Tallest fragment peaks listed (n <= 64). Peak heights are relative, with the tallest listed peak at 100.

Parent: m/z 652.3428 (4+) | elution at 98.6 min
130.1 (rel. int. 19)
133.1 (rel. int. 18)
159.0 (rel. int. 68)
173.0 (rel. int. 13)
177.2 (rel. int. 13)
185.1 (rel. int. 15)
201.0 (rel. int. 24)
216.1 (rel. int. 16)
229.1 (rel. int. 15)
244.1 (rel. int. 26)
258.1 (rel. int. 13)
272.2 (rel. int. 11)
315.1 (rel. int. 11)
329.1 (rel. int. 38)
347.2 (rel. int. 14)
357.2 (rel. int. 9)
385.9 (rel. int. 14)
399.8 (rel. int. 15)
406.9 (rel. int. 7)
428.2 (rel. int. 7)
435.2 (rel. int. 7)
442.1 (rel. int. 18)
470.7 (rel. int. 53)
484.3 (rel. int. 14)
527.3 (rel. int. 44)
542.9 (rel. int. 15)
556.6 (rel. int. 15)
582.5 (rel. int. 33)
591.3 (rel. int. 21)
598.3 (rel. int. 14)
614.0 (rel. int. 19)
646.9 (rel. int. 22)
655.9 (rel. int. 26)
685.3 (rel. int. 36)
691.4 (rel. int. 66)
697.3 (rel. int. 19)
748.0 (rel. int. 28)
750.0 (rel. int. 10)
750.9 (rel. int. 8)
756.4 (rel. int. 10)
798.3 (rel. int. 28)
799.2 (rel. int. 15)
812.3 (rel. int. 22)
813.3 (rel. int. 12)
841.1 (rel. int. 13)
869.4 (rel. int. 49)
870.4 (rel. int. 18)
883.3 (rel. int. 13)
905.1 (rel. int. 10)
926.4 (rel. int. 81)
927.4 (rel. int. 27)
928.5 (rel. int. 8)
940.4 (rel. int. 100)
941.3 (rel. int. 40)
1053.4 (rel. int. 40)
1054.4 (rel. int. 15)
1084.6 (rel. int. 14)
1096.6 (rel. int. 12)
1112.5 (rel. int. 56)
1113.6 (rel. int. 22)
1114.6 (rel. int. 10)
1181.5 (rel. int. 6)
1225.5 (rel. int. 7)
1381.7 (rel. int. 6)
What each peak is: y3 (347.2); y4 (484.3); y5 (598.3); y6 (697.3); y7 (812.3); y7^2 (406.9); y8 (883.3); y8^2 (442.1); y9 (940.4); y9^2 (470.7); y10 (1053.4); y10^2 (527.3); y11 (1181.5); y11^2 (591.3); y12^2 (655.9); y13 (1381.7); y13^2 (691.4); y14^2 (748.0); y15^2 (841.1); y17^2 (905.1); b4^2 (244.1); b6 (685.3); b7 (798.3); b7^2 (399.8); b8^2 (435.2); b9 (926.4); b10 (1112.5); b10^2 (556.6); b11 (1225.5); y2-H2O (258.1); y3-H2O (329.1); y12-H2O^2 (646.9); b8 or y16^2 (869.4); Imm-W (159.0); b7+i (799.2); y7+i (813.3); b9+i (927.4); y9+i (941.3); y10+i (1054.4); b10+i (1113.6)
Ranked matches: {"TDRIQALAGWIAEQIGADVNHATR": 0.99}
PTMs: none
Molecular formula: C112H180N36O36
Precursor error: +2.3 ppm
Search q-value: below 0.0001
Residues whose order the peaks leave open: T1-I4, Q5-A6, A22-R24

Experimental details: For digestion, trypsin was used. Note that the data were acquired on Orbitrap Fusion with HCD fragmentation. The fragment scans are low resolution (about ±0.5 m/z).